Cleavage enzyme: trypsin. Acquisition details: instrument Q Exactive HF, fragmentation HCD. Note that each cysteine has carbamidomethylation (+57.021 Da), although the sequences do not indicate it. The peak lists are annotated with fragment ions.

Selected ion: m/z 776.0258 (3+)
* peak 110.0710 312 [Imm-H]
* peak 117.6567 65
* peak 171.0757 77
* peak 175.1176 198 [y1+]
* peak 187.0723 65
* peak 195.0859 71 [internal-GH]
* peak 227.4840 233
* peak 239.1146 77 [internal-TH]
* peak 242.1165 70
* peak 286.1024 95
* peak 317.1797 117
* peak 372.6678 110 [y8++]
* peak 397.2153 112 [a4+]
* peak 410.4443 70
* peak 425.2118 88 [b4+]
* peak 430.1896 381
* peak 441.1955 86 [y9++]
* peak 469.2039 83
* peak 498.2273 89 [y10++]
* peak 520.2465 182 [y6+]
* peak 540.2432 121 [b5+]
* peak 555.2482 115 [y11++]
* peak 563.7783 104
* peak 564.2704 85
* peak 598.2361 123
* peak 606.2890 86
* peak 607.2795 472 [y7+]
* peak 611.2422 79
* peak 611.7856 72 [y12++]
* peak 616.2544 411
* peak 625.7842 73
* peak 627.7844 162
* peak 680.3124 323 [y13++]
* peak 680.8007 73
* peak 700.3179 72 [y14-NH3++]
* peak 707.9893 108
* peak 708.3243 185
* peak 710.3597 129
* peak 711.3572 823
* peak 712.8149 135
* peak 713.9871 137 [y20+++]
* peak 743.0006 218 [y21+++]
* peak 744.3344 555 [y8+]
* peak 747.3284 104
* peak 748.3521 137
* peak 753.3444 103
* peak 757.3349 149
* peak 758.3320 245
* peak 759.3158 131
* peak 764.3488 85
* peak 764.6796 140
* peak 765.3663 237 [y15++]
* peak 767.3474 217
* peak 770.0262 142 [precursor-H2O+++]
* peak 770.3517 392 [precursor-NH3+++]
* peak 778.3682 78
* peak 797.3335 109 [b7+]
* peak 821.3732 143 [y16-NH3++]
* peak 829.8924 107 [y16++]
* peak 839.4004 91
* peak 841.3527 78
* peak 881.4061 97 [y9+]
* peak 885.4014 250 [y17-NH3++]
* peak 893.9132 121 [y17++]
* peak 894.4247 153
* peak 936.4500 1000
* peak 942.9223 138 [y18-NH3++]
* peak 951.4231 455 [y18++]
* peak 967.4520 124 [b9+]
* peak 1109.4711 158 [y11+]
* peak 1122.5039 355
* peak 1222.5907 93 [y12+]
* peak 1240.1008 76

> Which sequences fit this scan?
VSTHDQELGHLNNHHSGGGSSR
Confidence in the match: 0.99